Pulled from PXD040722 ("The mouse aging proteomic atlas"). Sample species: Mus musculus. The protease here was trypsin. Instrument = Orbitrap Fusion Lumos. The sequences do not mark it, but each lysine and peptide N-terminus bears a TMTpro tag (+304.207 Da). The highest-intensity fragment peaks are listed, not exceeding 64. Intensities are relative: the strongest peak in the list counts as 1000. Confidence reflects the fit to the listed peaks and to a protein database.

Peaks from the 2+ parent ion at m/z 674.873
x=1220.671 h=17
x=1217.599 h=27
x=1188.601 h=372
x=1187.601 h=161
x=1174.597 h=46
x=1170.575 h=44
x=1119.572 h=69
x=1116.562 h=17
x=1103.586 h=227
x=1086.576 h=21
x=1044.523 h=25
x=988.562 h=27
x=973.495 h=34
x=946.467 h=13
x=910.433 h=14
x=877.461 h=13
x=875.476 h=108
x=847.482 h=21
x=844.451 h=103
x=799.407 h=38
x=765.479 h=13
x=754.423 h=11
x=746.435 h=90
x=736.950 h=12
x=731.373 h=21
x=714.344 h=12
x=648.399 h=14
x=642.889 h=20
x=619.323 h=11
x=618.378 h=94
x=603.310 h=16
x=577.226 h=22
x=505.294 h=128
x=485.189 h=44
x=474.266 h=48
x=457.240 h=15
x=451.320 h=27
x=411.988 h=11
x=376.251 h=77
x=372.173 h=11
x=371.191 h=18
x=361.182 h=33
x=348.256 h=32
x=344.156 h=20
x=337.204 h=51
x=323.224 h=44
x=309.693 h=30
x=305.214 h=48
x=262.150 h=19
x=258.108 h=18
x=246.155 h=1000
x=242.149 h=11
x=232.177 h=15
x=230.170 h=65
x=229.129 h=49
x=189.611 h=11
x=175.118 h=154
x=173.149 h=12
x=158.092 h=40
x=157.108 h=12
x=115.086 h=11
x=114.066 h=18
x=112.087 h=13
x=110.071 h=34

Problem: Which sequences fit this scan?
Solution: AELQELN[+0.9840]AR (99%)

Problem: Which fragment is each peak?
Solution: immonium R-NH3 112.087; y1-H2O 157.108; y1-NH3 158.092; y1 175.118; y2-NH3 229.129; int LQ 242.149; y2 246.155; int QE 258.108; tag ion 305.214; y3-NH3 344.156; a1 348.256; y3 361.182; int ELQ 371.191; b1 376.251; y4-NH3 457.240; y4 474.266; b2 505.294; y5 603.310; b3 618.378; y6-NH3 714.344; y6 731.373; b4 746.435; y7 844.451; a5 847.482; b5 875.476; y8 973.495; b6 988.562; b7 1103.586

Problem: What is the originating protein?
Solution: Synemin (Synm, Q70IV5), residues 13 to 21.

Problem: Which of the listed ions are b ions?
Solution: b1, b2, b3, b4, b5, b6 and b7.

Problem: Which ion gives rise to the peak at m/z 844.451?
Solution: The annotation at m/z 844.451 is y7, which stands for the last 7 residues (LQELNAR), charge 1+.